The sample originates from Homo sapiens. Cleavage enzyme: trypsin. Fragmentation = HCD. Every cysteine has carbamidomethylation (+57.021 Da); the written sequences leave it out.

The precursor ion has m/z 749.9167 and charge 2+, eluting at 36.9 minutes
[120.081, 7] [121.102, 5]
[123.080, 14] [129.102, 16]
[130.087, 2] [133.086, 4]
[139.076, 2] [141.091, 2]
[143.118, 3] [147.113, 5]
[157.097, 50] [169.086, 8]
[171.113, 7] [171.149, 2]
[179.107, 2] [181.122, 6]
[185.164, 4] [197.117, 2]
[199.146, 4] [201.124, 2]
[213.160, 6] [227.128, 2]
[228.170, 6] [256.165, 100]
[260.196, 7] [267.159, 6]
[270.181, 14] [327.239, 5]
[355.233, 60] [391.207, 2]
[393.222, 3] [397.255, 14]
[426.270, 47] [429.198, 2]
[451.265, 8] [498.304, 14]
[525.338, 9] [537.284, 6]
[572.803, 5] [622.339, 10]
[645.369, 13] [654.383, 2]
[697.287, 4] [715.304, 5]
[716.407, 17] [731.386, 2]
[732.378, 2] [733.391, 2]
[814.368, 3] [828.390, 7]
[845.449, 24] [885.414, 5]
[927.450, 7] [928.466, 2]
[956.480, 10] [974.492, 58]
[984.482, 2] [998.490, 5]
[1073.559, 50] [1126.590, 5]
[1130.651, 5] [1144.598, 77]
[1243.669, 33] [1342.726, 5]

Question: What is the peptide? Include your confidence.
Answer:
#1 (carb)-LVVAVEEAFTHIK | 99%

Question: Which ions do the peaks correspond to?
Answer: 120.081 -> imm F | 129.102 -> a1 | 130.087 -> y1-17 | 143.118 -> internal-VA-28 | 147.113 -> y1 | 157.097 -> b1 | 171.113 -> internal-VA | 228.170 -> a2 | 256.165 -> b2 | 260.196 -> y2 | 270.181 -> internal-VVA | 327.239 -> a3 | 355.233 -> b3 | 397.255 -> y3 | 426.270 -> b4 | 429.198 -> internal-AVEE | 498.304 -> y4 | 525.338 -> b5 | 537.284 -> y9(2+) | 572.803 -> y10(2+) | 622.339 -> y11(2+) | 645.369 -> y5 | 654.383 -> b6 | 716.407 -> y6 | 845.449 -> y7 | 956.480 -> y8-18 | 974.492 -> y8 | 1073.559 -> y9 | 1126.590 -> y10-18 | 1144.598 -> y10 | 1243.669 -> y11 | 1342.726 -> y12

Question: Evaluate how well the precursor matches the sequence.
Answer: -0.2 ppm, based on a calculated m/z of 749.9168.

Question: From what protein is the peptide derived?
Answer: Vang-like protein 2 (VANGL2, Q9ULK5), residues 359 to 371.

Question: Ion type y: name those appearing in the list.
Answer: y1, y2, y3, y4, y5, y6, y7, y8, y9, y10, y11 and y12.